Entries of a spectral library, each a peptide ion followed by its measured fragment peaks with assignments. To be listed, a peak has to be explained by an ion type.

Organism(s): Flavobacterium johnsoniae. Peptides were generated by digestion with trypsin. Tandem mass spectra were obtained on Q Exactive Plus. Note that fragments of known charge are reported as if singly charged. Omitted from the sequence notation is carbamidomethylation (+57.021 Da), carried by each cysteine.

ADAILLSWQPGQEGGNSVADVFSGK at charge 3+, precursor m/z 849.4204
185.130 (3) "int AI"
187.071 (4) "b2"
204.134 (6) "y2"
258.108 (13) "b3"
274.118 (7) "int SW"
283.140 (10) "int QPG"
291.167 (10) "y3"
298.213 (3) "int AIL"
300.156 (4) "int DAI"
343.197 (7) "a4"
371.192 (14) "b4"
412.182 (6) "int PGQE"
413.240 (5) "int DAIL"
438.235 (16) "y4"
456.281 (5) "a5"
484.277 (12) "b5"
537.304 (5) "y5"
723.370 (23) "y7"
822.435 (8) "y8"
909.472 (6) "y9"
1137.551 (22) "y12"
1266.601 (7) "y13"
1531.719 (15) "y16-NH3"
1548.722 (100) "y16"
1658.788 (8) "y17-H2O"
Conf.: 99%

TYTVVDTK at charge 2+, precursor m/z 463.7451
72.081 (2) "immonium V"
74.061 (13) "a1"
84.081 (5) "immonium K-NH3"
101.108 (1) "immonium K"
129.102 (10) "y1-H2O"
130.086 (3) "y1-NH3"
136.075 (19) "immonium Y"
147.112 (9) "y1"
173.128 (7) "int TV-CO"
183.113 (1) "int TV-H2O"
201.123 (10) "int TV"
217.081 (2) "int DT"
230.150 (5) "y2-H2O"
237.123 (100) "a2"
248.160 (34) "y2"
265.118 (14) "b2"
300.191 (2) "int TVV"
316.150 (2) "int VDT"
348.155 (3) "b3-H2O"
363.187 (14) "y3"
366.166 (2) "b3"
415.219 (2) "int TVVD"
444.244 (2) "y4-H2O"
447.223 (1) "b4-H2O"
561.325 (11) "y5"
644.366 (3) "y6-H2O"
661.321 (2) "b6-H2O"
662.371 (50) "y6"
807.421 (2) "y7-H2O"
825.431 (3) "y7"
Conf.: 99%

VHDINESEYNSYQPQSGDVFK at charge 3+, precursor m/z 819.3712
202.082 (2) "int NS"
223.107 (4) "int SY-CO"
226.118 (2) "int QP"
237.134 (5) "b2"
244.091 (2) "int NE"
251.102 (3) "int SY"
292.128 (3) "int YQ"
294.180 (4) "y2"
352.162 (4) "b3"
393.251 (3) "y3"
439.224 (8) "y8(2+)"
439.725 (8) "y8(2+) isotope"
465.245 (3) "b4"
485.199 (8) "int PQSGD"
494.251 (3) "y9-H2O(2+)"
565.296 (3) "y5"
579.288 (3) "b5"
584.267 (2) "int PQSGDV"
644.772 (4) "b11(2+)"
652.331 (14) "y6"
708.331 (9) "b6"
777.347 (2) "b7-H2O"
795.363 (2) "b7"
859.435 (4) "y8-H2O"
860.411 (2) "y8-NH3"
877.441 (100) "y8"
906.399 (4) "b8-H2O"
907.383 (2) "b8-NH3"
924.404 (20) "b8"
987.488 (2) "y9-H2O"
988.478 (17) "y9-NH3"
1005.492 (3) "y9"
1087.469 (12) "b9"
1168.554 (5) "y10"
1201.510 (6) "b10"
1270.531 (23) "b11-H2O"
1288.540 (9) "b11"
1579.670 (2) "b13"
Conf.: 99%